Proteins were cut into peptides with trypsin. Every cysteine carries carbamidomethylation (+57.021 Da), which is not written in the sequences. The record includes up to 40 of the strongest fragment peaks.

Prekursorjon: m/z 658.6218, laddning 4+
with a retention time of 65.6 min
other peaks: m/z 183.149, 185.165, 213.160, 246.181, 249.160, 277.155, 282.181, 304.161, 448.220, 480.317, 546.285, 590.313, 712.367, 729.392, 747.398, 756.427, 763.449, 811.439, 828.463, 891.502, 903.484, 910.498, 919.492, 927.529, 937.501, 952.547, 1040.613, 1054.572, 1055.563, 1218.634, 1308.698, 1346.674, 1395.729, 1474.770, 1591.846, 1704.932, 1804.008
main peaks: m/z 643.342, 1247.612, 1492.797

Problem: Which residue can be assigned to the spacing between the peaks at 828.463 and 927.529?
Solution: The interval measures 99.066 and matches valine (V), residue mass 99.068.

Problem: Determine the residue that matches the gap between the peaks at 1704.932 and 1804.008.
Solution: Gap: 99.076 | Match: valine (V) | Residue mass: 99.068

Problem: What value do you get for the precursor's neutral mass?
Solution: 2630.458 Da; that is (m/z − 1.00728) times 4.

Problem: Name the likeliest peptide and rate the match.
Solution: YLGNPLAVVLVPSSQRPHLTQDVK
Probability correct: 99%
Runners-up: none

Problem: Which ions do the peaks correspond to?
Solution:
- int. VL-CO, 185.165
- int. VL, 213.160
- y2, 246.181
- a2, 249.160
- b2, 277.155
- int. PLA, 282.181
- b4, 448.220
- int. PLAVV, 480.317
- y5, 590.313
- b7-NH3, 712.367
- b7, 729.392
- b8-NH3, 811.439
- b8, 828.463
- b9-NH3, 910.498
- y8-H2O, 919.492
- b9, 927.529
- y8, 937.501
- b10, 1040.613
- y11, 1308.698
- y12, 1395.729
- y13-H2O, 1474.770
- y13, 1492.797
- y14, 1591.846
- y15, 1704.932
- y16, 1804.008
Looks chimeric with: LTLHGLQQYYIPLEER [z=3] - y2 304.161, y4 546.285, y5 643.342, y6 756.427, b7 763.449, b8 891.502, b9 1054.572